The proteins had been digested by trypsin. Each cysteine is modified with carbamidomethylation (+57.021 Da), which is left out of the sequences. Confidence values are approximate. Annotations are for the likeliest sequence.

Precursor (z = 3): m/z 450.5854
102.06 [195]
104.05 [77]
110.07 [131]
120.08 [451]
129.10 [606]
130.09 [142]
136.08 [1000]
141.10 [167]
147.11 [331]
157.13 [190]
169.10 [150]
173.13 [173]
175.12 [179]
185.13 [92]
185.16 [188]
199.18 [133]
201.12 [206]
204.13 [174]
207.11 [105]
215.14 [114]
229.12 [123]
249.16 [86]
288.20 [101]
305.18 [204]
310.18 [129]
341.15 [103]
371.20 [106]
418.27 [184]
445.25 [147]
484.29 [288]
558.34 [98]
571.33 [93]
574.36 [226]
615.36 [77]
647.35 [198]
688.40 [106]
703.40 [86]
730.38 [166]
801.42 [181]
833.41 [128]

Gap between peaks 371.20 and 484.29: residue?
Difference 113.09, in line with leucine or isoleucine (L/I) (residue mass 113.08).

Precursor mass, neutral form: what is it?
Result 1348.734 Da; calc: (m/z − 1.00728) × 3.

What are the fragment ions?
m/z 147.11: y_1+ +K
m/z 204.13: y_2+ +G
m/z 305.18: y_3+ +T
m/z 418.27: y_4+ +L
m/z 574.36: y_6+ +GV
m/z 703.40: y_7+ +E
m/z 371.20: b_3+ +VRD
m/z 484.29: b_4+ +L
m/z 647.35: b_5+ +Y
m/z 833.41: b_7+ +EG
m/z 129.10: y_1-H2O+
m/z 130.09: y_1-NH3+
m/z 201.12: y_4-NH3++
m/z 120.08: b_2-NH3++
m/z 215.14: LT internal
m/z 229.12: DL internal
m/z 102.06: E immonium
m/z 136.08: Y immonium

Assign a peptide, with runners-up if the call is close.
#1 VRDLYEGVLTGK: 99%

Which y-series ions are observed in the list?
y1, y2, y3, y4, y6 and y7.

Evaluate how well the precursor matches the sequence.
The theoretical value, m/z 450.5856, yields a relative error of -0.5 ppm.

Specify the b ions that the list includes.
b3, b4, b5 and b7.

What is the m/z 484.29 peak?
m/z 484.29: b_4+, the first 4 residues (VRDL), charge 1+.